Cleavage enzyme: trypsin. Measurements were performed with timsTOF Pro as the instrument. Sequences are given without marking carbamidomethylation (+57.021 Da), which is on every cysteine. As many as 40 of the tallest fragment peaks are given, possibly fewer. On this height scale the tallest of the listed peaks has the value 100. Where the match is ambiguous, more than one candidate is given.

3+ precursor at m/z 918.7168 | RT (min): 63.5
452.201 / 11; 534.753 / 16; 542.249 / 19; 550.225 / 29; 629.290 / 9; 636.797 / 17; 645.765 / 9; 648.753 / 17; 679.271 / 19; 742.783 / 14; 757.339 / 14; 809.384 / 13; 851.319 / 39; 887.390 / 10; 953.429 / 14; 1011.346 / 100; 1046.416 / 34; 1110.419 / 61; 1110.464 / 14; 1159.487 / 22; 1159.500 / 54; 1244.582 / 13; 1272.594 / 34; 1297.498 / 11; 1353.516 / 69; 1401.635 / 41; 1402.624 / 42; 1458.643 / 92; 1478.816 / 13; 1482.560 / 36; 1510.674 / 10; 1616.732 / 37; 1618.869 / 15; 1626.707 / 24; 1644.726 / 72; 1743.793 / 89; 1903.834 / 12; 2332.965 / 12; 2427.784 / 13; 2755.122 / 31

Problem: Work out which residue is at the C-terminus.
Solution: That is lysine (K).

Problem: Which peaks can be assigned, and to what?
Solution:
542.249 → b4
550.225 → y4
629.290 → b5
636.797 → b10^2+
648.753 → y10^2+
679.271 → y5
757.339 → b6
851.319 → y7
1011.346 → y8
1046.416 → b8
1110.419 → y9
1159.500 → b9
1244.582 → a10
1272.594 → b10
1353.516 → y11
1401.635 → b11
1458.643 → b12
1482.560 → y12
1616.732 → a13
1626.707 → b13-H2O
1644.726 → b13
1743.793 → b14
1903.834 → b15
2332.965 → b19

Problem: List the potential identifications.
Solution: RCPQSQECLLEGWVCDGEQDCK, 99%

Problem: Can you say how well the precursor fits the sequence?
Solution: Compared with the calculated m/z (918.7173), the error amounts to -0.6 ppm.

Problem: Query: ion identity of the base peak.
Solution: You are looking at y8 at m/z 1011.346, which corresponds to the last 8 residues (CDGEQDCK), charge 1+.